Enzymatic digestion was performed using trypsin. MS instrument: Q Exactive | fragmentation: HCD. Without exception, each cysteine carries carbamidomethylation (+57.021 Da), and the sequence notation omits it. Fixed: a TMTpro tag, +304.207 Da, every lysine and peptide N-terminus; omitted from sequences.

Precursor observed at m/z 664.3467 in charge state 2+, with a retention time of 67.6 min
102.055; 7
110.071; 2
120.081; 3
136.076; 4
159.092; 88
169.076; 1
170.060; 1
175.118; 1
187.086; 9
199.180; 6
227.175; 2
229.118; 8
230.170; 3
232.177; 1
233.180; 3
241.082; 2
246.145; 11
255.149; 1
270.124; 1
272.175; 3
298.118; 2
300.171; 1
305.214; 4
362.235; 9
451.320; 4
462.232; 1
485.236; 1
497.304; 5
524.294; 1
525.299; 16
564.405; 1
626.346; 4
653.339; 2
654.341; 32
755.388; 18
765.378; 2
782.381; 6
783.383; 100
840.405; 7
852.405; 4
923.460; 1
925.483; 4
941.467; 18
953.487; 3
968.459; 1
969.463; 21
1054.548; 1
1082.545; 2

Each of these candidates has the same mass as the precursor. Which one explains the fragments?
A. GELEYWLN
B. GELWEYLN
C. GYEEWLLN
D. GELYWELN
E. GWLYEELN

GYEEWLLN, choice C. Matches (b and y ions) = 3 for A, 3 for B, 7 for C, 4 for D and 4 for E.

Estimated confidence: near certain, 99%
Peak assignments:
imm. E: 102.06
imm. Y: 136.08
imm. W: 159.09
internal-LL-CO: 199.18
internal-LL: 227.18
y_2-NH3: 229.12
y_2: 246.15
internal-WL-CO: 272.18
internal-WL: 300.17
whole tag: 305.21
b_1: 362.24
a_2: 497.30
b_2: 525.30
a_3: 626.35
b_3: 654.34
a_4: 755.39
b_4-H2O: 765.38
b_4: 783.38
a_5: 941.47
b_5: 969.46
a_6: 1054.55
b_6: 1082.55